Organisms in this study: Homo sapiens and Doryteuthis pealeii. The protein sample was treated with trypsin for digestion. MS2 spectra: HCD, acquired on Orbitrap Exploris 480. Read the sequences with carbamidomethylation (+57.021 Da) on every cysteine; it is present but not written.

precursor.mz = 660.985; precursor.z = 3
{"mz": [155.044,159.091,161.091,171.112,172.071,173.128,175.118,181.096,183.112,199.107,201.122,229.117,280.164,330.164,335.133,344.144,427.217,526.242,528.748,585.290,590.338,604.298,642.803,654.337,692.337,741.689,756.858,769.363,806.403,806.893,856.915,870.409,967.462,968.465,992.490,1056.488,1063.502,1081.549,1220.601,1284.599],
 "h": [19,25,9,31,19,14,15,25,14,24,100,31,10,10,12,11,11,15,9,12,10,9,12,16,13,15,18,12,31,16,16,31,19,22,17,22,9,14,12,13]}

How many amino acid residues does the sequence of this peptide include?
17 residues long.

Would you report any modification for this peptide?
Yes. What should be reported: oxidation on M15.

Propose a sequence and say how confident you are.
GNPTVEVDLWTDKGM[+15.9949]FR (99%)

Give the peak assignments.
* 175.118 = y1
* 526.242 = y4
* 654.337 = y5
* 769.363 = y6
* 870.409 = y7
* 1056.488 = y8
* 528.748 = y8(2+)
* 585.290 = y9(2+)
* 1284.599 = y10
* 642.803 = y10(2+)
* 692.337 = y11(2+)
* 856.915 = y14(2+)
* 172.071 = b2
* 590.338 = y5-CH4SO
* 992.490 = y8-CH4SO
* 1220.601 = y10-CH4SO
* 155.044 = b2-NH3
* 330.164 = internal TVE
* 344.144 = internal EVD
* 427.217 = internal PTVE
* 159.091 = W immonium

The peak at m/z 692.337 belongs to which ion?
The m/z 692.337 peak is y11(2+), meaning the last 11 residues (VDLWTDKGMFR), charge 2+.